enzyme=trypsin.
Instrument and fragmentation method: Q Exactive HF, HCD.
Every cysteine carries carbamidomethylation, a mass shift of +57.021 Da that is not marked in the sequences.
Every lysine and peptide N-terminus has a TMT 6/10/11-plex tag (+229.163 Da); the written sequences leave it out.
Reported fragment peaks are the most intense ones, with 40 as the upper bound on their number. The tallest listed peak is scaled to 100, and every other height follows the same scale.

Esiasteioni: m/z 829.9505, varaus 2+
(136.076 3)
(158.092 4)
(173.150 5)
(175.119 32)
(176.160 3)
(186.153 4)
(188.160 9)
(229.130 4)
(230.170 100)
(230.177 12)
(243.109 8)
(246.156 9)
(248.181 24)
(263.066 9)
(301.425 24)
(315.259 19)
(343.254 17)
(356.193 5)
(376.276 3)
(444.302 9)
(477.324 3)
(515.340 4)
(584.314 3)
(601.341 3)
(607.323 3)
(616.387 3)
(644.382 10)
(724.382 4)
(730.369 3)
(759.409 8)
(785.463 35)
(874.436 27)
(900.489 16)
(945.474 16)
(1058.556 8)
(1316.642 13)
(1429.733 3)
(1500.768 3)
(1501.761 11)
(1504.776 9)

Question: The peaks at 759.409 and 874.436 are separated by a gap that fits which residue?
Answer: Peak-to-peak difference 115.027; matches aspartate (D), residue mass 115.027.

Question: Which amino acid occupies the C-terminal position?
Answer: Arginine, R.

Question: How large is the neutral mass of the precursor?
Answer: Neutral mass: 1657.886 Da; formula: (m/z − 1.00728) × 2.

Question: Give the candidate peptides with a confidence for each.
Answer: LTAEDDALNQIAR (very high)

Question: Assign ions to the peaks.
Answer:
- y1, 175.119
- y2, 246.156
- y5, 601.341
- y7, 785.463
- y8, 900.489
- y12, 1316.642
- b1, 343.254
- b2, 444.302
- b3, 515.340
- b4, 644.382
- b5, 759.409
- b6, 874.436
- b7, 945.474
- b8, 1058.556
- y1-17, 158.092
- y2-17, 229.130
- y5-17, 584.314
- a1, 315.259
- a4, 616.387
- int(NQ), 243.109
- int(LNQ), 356.193
- intact tag, 230.170

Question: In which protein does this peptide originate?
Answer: Leucine rich repeat (in FLII) interacting protein 1 (Lrrfip1, A0A087WNU6), residues 19 to 31.

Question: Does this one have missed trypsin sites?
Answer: No, none.